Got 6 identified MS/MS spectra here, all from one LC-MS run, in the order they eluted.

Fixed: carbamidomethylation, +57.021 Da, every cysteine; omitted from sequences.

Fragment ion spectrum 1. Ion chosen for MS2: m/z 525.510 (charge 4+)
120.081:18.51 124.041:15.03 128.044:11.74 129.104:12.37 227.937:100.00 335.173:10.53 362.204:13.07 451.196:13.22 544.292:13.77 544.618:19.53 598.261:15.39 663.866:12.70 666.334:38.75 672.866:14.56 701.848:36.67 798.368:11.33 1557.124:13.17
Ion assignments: 120.081 is immonium F, 362.204 is y4, 451.196 is b4, 598.261 is b5, 666.334 is y13(2+), 701.848 is y14(2+)
Peptide matches:
* PESHFVAPSDRSAEQVSGAK (confidence 90%)
Chemical formula: C89H139N27O32
Residues whose order the peaks leave open: P1-H4, P8-V16, S17-K20

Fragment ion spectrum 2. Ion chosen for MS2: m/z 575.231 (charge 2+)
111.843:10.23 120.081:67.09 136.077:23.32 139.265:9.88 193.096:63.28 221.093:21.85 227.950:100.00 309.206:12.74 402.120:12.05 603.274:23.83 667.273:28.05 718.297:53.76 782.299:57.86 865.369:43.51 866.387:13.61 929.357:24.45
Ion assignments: 120.081 is immonium F, 136.077 is immonium Y, 193.096 is a2, 221.093 is b2, 603.274 is y5-64, 667.273 is y5, 718.297 is y6-64, 782.299 is y6, 865.369 is y7-64, 929.357 is y7
Peptide matches:
* GYFDEEM[Oxidation]SR (confidence 90%)
Chemical formula: C48H68N12O19S
Residues whose order the peaks leave open: G1-Y2, E5-R9

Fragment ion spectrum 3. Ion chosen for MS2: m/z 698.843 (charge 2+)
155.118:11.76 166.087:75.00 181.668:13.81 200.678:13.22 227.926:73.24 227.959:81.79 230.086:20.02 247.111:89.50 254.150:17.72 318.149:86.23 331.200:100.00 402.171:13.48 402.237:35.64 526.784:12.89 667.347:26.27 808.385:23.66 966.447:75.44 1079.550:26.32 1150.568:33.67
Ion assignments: 247.111 is b2, 254.150 is b3-64, 318.149 is b3, 331.200 is y3, 402.237 is y4, 808.385 is y8, 966.447 is y10, 1079.550 is y11, 1150.568 is y12
Peptide matches:
* VM[Oxidation]AISAGDAYAPSK (confidence 90%)
Chemical formula: C60H97N15O21S
Residues whose order the peaks leave open: V1-M2, S5-A6, G7-Y10, P12-K14

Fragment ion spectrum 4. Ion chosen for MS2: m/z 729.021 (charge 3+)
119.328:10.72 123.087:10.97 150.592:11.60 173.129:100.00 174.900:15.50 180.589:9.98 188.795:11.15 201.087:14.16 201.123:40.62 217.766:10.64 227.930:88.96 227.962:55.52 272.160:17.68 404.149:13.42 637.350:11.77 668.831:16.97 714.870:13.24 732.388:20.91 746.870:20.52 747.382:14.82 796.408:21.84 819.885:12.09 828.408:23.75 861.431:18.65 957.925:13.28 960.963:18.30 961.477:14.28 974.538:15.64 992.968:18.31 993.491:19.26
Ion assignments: 173.129 is a2, 201.087 is internal AE, 201.123 is b2, 272.160 is b3, 668.831 is y11(2+), 732.388 is y6, 746.870 is y13(2+), 796.408 is y14-64(2+), 828.408 is y14(2+), 960.963 is y17-64(2+), 992.968 is y17(2+)
Peptide matches:
* SLAEEYGVNTM[Oxidation]NKDEIISR (confidence 90%)
Chemical formula: C91H149N25O35S
Residues whose order the peaks leave open: S1-L2, G7-V8, N9-K13, D14-R19

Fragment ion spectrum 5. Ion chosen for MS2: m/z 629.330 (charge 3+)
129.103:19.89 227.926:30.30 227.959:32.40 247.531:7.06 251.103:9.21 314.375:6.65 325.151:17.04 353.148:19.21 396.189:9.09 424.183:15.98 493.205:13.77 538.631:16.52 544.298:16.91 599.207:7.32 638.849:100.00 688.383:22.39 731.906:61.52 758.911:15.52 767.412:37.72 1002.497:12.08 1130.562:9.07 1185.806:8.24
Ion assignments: 129.103 is y1-18, 325.151 is a4, 353.148 is b4, 396.189 is a5, 424.183 is b5, 493.205 is b6-18, 544.298 is y14(3+), 638.849 is y10(2+), 688.383 is y11(2+), 731.906 is y12(2+), 758.911 is y13-17(2+), 767.412 is y13(2+)
Peptide matches:
* [Gln->pyro-Glu]-QSGPASVPLRTEEEFKK (confidence 90%)
Chemical formula: C83H132N22O28
Residues whose order the peaks leave open: Q1-G3, P8-K17

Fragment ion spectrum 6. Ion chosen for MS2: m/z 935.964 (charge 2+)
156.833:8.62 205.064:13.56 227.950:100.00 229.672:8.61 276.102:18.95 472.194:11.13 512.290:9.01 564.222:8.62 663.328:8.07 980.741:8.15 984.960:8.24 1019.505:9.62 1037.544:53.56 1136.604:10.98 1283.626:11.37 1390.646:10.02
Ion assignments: 205.064 is b2, 276.102 is b3, 472.194 is b5-17, 512.290 is y5, 1037.544 is y10, 1136.604 is y11, 1283.626 is y12
Peptide matches:
* M[Oxidation]GAVNVM[Oxidation]VPAQTQHGSLV (confidence 90%)
Chemical formula: C78H131N23O26S2
Residues whose order the peaks leave open: M1-G2, V4-V6, P9-Q13, H14-V18

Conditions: The study's record names Mus musculus and Heterocephalus glaber. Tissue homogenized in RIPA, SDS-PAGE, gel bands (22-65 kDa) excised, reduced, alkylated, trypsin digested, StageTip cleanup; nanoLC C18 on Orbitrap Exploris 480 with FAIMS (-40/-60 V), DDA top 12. Recorded for this sample: extract: in-gel tryptic digest. Digested with trypsin. For these measurements the instrument was Orbitrap Exploris 480 and fragmentation was done by HCD.